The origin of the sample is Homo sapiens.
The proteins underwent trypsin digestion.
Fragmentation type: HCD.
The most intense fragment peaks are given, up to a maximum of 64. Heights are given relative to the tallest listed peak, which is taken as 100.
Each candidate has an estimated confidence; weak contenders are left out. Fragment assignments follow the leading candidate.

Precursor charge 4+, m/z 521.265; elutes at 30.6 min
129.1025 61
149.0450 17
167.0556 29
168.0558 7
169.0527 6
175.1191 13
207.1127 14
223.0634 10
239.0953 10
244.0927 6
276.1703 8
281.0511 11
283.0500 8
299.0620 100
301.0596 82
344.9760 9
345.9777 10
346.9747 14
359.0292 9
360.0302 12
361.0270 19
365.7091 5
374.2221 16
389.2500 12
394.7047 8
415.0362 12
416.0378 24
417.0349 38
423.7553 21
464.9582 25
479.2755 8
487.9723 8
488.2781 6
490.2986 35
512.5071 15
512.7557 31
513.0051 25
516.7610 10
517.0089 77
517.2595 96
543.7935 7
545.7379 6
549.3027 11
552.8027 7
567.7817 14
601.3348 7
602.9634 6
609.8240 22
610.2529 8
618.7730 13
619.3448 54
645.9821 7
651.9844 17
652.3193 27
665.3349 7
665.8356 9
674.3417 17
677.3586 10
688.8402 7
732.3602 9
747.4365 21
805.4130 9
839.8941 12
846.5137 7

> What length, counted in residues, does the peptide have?
Length: 17 residues.

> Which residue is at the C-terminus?
Arginine, R.

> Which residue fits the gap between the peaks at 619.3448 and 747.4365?
Gap 128.0917: lysine (K), residue mass 128.0950.

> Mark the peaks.
175.12 -> y1 +R | 389.25 -> y3 +TL | 490.30 -> y4 +T | 619.34 -> y5 +E | 747.44 -> y6 +K | 374.22 -> y6++ | 846.51 -> y7 +V | 423.76 -> y7++ | 488.28 -> y8++ +E | 552.80 -> y9++ +E | 609.82 -> y10++ +N | 674.34 -> y11++ +E | 839.89 -> y14++ +DSE | 602.96 -> y15+++ +K | 651.98 -> y16+++ +F | 276.17 -> b2 +KF | 618.77 -> b10++ | 732.36 -> b12++ +VK | 601.33 -> y5-H2O | 365.71 -> y6-NH3++ | 479.28 -> y8-H2O++ | 543.79 -> y9-H2O++ | 665.33 -> y11-H2O++ | 665.84 -> y11-NH3++ | 545.74 -> b9-NH3++ | 610.25 -> b10-NH3++ | 516.76 -> parent-H2O++++ | 517.01 -> parent-NH3++++ | 517.26 -> parent-NH3++++ isotope | 652.32 -> y16+++ isotope

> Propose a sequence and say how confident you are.
KFKDSEENEEVKETTLR (99%)